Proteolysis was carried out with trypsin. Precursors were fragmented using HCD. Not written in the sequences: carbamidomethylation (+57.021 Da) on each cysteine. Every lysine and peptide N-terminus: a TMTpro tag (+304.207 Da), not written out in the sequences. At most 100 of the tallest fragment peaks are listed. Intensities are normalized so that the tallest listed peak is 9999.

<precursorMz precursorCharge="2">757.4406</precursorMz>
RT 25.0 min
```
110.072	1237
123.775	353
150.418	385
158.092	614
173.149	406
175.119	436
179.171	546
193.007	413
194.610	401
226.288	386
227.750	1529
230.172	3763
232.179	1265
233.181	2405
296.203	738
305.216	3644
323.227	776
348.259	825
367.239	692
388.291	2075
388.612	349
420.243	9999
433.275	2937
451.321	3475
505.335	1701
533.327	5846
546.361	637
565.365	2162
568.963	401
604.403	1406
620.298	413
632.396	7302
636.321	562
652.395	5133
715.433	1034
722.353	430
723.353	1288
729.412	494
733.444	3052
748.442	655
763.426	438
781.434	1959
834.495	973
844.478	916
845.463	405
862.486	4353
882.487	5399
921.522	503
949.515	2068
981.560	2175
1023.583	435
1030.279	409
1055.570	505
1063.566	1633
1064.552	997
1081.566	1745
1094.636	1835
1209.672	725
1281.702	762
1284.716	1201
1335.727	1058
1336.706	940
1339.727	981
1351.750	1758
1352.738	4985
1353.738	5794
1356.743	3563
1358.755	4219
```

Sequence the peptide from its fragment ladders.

Precursor m/z = 757.4406, charge = 2+, neutral mass = 1512.867 Da.

From the C-terminus, the y series, with water plus one proton (19.018) as its origin:
y1 451.321: +432.303 = K(+304.21)
y2 565.365: +114.044 = N
y3 652.395: +87.030 = S
y4 781.434: +129.039 = E
y5 882.487: +101.053 = T
y6 981.560: +99.073 = V
y7 1094.636: +113.076 = L/I
From the last y ion to the whole peptide (MH+): 419.24 = D with the terminal +304.21

b series, reading in from the N-terminus, initial value a proton (1.007):
b1 420.243: +419.236 = D with the terminal +304.21
b2 533.327: +113.084 = L/I
b3 632.396: +99.069 = V
b4 733.444: +101.048 = T
b5 862.486: +129.042 = E
b6 949.515: +87.029 = S
b7 1063.566: +114.051 = N
Step from the last b ion to MH+ less water: 432.30 = K(+304.21)

The matched peptide is DIVTESNK, calculated mass 1512.864 Da. The ladders do not distinguish L from I.

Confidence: near certain
Identified fragments: tag ion (305.216), b1 (420.243), y1 (451.321), a2 (505.335), b2 (533.327), y2 (565.365), a3 (604.403), b3 (632.396), y3 (652.395), b4-H2O (715.433), b4 (733.444), parent-H2O++ (748.442), y4-H2O (763.426), y4 (781.434), a5 (834.495), b5-H2O (844.478), b5 (862.486), y5 (882.487), a6 (921.522), b6 (949.515), y6 (981.560), b7 (1063.566), y7 (1094.636)